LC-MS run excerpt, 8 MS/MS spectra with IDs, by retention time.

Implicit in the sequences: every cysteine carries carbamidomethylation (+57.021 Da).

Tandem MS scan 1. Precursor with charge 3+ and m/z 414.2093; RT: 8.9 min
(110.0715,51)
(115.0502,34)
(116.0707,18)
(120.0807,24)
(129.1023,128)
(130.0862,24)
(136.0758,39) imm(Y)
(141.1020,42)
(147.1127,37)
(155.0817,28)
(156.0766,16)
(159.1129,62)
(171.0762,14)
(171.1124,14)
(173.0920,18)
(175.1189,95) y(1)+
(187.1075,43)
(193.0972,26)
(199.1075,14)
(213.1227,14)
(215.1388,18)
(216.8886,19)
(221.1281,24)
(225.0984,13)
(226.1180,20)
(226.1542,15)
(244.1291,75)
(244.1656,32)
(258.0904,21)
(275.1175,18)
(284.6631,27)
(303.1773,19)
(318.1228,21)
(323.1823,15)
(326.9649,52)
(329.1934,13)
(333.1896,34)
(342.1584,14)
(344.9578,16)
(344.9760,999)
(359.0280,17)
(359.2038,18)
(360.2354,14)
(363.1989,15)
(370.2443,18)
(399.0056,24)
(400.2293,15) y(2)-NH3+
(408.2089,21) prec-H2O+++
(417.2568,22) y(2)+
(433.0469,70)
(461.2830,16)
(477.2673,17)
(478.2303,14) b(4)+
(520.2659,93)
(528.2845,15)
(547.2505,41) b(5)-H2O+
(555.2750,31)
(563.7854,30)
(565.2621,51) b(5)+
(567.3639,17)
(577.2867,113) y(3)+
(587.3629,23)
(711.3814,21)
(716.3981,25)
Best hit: KGYESVCK[+114.0429]R
Chance of being right: 0.90
Modified residues: a diglycine remnant of ubiquitin on K8; Calculated mass: 1239.6030 Da; Observed mass: 1239.606 Da; Order not shown by the fragments: K1-E4

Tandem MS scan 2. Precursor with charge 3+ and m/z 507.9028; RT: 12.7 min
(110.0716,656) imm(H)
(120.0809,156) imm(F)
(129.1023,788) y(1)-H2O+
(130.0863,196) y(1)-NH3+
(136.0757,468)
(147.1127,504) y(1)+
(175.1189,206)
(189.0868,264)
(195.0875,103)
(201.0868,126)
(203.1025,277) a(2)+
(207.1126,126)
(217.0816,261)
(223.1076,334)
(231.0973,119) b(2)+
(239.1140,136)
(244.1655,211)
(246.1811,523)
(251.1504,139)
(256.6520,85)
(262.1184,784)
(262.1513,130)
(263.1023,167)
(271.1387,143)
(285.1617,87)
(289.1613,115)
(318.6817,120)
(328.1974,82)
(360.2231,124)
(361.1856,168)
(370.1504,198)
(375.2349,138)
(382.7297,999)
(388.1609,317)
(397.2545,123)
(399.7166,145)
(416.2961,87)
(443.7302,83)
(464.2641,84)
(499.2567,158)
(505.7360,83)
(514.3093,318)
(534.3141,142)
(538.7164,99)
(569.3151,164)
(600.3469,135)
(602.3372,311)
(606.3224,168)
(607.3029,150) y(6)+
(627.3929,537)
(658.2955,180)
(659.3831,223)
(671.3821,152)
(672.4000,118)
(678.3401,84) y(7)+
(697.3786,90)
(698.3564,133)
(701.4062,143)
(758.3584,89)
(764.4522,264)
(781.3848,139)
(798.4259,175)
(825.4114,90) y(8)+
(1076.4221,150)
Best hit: TESNHQFASATNSK
Chance of being right: 0.90
Modified residues: none; Calculated mass: 1520.6855 Da; Protein's organism: Phaffia rhodozyma; Observed mass: 1520.687 Da; Order not shown by the fragments: T1-E2, S3-Q6, S9-S13
Probably mixed in: SYHLNRPK, charge 2, m/z 507.78; its peaks: 244.1655 is y(2)+, 388.1609 is b(3)+, 514.3093 is y(4)+, 627.3929 is y(5)+, 764.4522 is y(6)+

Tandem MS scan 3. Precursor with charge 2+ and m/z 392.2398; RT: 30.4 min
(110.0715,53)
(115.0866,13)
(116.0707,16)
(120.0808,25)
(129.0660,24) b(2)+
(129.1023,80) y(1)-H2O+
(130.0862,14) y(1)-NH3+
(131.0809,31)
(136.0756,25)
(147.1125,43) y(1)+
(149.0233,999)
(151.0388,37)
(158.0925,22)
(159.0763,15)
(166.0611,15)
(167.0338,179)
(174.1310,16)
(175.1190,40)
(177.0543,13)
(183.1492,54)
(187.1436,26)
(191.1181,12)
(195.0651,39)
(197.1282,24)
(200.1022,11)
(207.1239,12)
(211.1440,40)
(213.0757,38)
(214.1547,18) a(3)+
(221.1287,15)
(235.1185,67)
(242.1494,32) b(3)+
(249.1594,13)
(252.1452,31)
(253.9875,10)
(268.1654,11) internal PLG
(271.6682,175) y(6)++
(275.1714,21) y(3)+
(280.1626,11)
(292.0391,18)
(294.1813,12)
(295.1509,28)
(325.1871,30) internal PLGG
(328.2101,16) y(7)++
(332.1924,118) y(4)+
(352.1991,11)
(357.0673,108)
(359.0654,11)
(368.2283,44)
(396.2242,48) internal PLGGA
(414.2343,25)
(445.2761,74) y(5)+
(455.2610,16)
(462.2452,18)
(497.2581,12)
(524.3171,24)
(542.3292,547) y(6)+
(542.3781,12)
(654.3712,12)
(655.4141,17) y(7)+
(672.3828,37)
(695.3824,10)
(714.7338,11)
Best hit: GAIPLGGAK
Chance of being right: 0.99
Modified residues: none; Calculated mass: 782.4650 Da; Protein's organism: Phaffia rhodozyma; Observed mass: 782.465 Da; Order not shown by the fragments: G1-A2, G7-A8

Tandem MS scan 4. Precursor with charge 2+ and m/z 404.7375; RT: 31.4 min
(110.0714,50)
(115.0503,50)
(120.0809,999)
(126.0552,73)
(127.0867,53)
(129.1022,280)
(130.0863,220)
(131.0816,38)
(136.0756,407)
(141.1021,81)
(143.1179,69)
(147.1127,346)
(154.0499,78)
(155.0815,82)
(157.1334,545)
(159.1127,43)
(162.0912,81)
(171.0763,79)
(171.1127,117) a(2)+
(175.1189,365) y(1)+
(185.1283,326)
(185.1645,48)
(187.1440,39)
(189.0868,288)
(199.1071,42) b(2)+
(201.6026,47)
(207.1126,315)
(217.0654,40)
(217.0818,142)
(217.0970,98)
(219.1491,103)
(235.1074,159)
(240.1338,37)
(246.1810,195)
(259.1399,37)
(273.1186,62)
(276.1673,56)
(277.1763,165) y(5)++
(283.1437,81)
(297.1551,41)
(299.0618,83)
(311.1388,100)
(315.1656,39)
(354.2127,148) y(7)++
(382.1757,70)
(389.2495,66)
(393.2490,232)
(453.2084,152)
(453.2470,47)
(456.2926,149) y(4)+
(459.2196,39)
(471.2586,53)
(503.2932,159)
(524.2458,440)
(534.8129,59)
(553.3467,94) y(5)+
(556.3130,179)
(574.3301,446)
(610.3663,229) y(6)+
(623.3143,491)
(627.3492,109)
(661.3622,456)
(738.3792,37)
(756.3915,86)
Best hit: TPGPPALR
Chance of being right: 0.90
Modified residues: none; Calculated mass: 807.4603 Da; Protein's organism: Phaffia rhodozyma; Observed mass: 807.460 Da; Order not shown by the fragments: P5-L7

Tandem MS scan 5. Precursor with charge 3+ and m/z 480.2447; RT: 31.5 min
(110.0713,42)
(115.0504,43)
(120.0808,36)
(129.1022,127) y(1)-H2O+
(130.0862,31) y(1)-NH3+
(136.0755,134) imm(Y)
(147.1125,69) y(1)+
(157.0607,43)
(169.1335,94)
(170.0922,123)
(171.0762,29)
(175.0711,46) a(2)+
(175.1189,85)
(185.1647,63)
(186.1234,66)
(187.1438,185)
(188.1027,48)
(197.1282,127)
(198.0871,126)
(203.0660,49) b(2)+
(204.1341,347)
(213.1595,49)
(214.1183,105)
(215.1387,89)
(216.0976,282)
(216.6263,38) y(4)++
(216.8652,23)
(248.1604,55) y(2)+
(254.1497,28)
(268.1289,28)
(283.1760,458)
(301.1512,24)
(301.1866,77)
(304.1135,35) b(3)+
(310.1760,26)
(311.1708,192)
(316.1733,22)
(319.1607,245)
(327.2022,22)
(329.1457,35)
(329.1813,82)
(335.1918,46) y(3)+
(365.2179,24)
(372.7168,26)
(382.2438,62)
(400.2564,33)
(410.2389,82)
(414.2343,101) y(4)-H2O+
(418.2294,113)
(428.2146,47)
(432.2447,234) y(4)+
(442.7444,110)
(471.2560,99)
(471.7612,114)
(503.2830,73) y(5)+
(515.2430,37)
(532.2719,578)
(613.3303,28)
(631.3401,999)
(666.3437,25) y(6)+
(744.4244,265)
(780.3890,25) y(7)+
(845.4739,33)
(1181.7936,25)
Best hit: SDTLK[+114.0429]NYAPSTK
Chance of being right: 0.90
Modified residues: a diglycine remnant of ubiquitin on K5; Calculated mass: 1437.7100 Da; Protein's organism: Phaffia rhodozyma; Observed mass: 1437.712 Da; Order not shown by the fragments: S1-D2, L4-K5
Probably mixed in: GGTLVNVDGK, charge 2, m/z 480.26; its peaks: 115.0504 is b(2)+, 204.1341 is y(2)+, 216.0976 is b(3)+, 319.1607 is y(3)+, 329.1813 is b(4)+, 418.2294 is y(4)+, 532.2719 is y(5)+, 631.3401 is y(6)+, 744.4244 is y(7)+, 845.4739 is y(8)+

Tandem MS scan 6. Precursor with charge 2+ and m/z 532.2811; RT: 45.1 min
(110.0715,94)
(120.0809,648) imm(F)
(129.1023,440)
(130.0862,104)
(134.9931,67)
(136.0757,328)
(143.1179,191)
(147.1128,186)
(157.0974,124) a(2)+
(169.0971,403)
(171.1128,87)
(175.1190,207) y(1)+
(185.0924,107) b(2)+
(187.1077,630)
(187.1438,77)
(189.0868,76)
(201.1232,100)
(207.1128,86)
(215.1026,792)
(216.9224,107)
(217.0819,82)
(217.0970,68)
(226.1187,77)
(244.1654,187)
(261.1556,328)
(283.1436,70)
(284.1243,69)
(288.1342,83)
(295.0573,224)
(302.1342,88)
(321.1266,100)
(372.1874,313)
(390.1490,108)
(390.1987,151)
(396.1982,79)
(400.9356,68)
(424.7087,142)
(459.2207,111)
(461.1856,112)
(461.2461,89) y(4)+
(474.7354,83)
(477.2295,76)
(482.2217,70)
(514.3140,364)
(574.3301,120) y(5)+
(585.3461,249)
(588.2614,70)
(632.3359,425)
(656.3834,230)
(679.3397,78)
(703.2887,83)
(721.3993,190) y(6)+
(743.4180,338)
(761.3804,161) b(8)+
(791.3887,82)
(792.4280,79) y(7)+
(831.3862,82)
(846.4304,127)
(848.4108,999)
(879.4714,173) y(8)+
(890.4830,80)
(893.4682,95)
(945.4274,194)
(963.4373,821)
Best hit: SPSAFLSAQR
Chance of being right: 0.90
Modified residues: none; Calculated mass: 1062.5458 Da; Protein's organism: Phaffia rhodozyma; Observed mass: 1062.548 Da; Order not shown by the fragments: S1-P2, S7-A8

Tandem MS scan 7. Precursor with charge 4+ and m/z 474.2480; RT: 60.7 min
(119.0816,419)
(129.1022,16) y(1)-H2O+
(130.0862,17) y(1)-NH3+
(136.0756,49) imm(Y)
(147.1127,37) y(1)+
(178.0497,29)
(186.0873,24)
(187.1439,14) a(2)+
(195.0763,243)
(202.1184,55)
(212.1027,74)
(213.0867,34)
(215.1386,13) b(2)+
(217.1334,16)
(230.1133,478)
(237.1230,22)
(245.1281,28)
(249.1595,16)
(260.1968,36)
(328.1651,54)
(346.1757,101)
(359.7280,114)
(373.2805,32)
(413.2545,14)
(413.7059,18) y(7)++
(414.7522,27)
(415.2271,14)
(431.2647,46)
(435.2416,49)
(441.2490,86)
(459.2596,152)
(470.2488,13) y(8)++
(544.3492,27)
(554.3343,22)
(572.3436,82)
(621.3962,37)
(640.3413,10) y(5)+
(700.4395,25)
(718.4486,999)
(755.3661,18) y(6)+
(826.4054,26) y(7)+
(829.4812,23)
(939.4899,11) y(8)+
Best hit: LTK[+114.0429]AYTYLADVQEHK
Chance of being right: 0.90
Modified residues: a diglycine remnant of ubiquitin on K3; Calculated mass: 1892.9632 Da; Protein's organism: Phaffia rhodozyma; Observed mass: 1892.963 Da; Order not shown by the fragments: L1-T2, K3-Y7, V11-H14

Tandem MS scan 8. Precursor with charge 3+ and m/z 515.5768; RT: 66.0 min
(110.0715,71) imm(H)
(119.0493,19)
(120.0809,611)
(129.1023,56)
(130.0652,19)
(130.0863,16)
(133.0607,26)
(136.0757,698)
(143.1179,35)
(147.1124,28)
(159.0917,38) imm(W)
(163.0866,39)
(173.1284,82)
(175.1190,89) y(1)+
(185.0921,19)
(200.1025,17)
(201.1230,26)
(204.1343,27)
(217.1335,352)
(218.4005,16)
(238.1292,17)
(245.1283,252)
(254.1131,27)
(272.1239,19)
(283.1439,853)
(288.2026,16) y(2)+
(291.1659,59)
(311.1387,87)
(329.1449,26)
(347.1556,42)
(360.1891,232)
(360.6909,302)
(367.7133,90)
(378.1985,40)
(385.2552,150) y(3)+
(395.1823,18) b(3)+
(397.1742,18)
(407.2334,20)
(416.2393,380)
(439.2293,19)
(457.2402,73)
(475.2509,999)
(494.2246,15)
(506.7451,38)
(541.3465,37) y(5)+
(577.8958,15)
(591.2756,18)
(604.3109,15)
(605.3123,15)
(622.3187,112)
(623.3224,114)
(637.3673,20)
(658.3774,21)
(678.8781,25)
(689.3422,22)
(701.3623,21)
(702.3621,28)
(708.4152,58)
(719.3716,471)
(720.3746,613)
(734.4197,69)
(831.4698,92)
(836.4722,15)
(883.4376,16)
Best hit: WAHWEM[+15.9949]M[+15.9949]GVPLR
Chance of being right: 0.90
Modified residues: oxidation on M6 and oxidation on M7; Calculated mass: 1543.7064 Da; Protein's organism: Phaffia rhodozyma; Observed mass: 1543.709 Da; Order not shown by the fragments: W1-H3, W4-M7, G8-V9
Probably mixed in: FYPFPSSGK, charge 2, m/z 515.26; its peaks: 147.1124 is y(1)+, 204.1343 is y(2)+, 291.1659 is y(3)+, 311.1387 is b(2)+, 378.1985 is y(4)+, 475.2509 is y(5)+, 622.3187 is y(6)+, 719.3716 is y(7)+

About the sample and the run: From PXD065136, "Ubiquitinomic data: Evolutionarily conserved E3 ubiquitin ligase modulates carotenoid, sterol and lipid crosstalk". Species: Phaffia rhodozyma. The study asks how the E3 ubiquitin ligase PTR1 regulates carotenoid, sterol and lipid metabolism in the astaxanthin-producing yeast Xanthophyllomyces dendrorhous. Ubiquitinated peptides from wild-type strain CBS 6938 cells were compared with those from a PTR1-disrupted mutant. Proteins were extracted from 12 h cultures in urea buffer, alkylated with iodoacetamide, digested with trypsin and desalted on C18. K-ε-GG peptides were enriched by antibody. Analysis used nanoLC C18 on a Q Exactive HF-X in positive mode, DDA top20 with HCD. The sample: strain: CBS 6938; material: cells; time: 12 h culture; extract: K-ε-GG ubiquitin remnant peptide enrichment. The digest was prepared with trypsin. Spectra from Q Exactive HF-X, fragmentation method HCD.